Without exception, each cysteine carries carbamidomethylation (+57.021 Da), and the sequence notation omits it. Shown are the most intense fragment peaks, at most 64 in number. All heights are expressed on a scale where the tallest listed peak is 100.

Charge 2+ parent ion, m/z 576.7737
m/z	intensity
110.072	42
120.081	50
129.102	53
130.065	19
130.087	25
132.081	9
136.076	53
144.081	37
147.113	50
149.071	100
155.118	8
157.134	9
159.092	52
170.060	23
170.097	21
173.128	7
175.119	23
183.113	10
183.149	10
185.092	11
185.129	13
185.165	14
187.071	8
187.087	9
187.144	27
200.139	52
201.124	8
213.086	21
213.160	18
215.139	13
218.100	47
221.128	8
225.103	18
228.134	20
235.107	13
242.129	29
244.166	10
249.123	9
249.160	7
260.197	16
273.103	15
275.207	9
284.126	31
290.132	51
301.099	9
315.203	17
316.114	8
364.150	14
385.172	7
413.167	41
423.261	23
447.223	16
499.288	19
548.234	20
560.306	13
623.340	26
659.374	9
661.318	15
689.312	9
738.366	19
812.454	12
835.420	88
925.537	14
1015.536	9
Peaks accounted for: {"147.113": "y(1)", "260.197": "y(2)", "423.261": "y(3)", "623.340": "y(5)", "738.366": "y(6)", "835.420": "y(7)", "129.102": "y(1)-H2O", "130.087": "y(1)-NH3", "290.132": "a(2)", "284.126": "int. PDA", "316.114": "int. DAE", "364.150": "int. AEY", "413.167": "int. PDAE", "689.312": "int. PDAEYL", "136.076": "Imm-Y", "159.092": "Imm-W"}
Sequences that fit: {"WMPDAEYLK": "99%"}
Modifications: none
Chemical formula: C54H77N11O15S
Precursor error: +0.6 ppm
Share of listed intensity explained: 38%
Backbone bonds with an ion: 6 of 8
Residues the ladder does not order: W1-M2, A5-E6

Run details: The study's record names Spodoptera frugiperda and Trichoplusia ni. Sample details: strain: Sf21; material: cells; extract: tryptic peptides, high pH reversed-phase prefractionated; method: MaxQuant Andromeda peak list, HCD FTMS. Enzyme: trypsin. These are deconvoluted peaks, so an ion of higher charge, the precursor included, can appear at its 1+ m/z.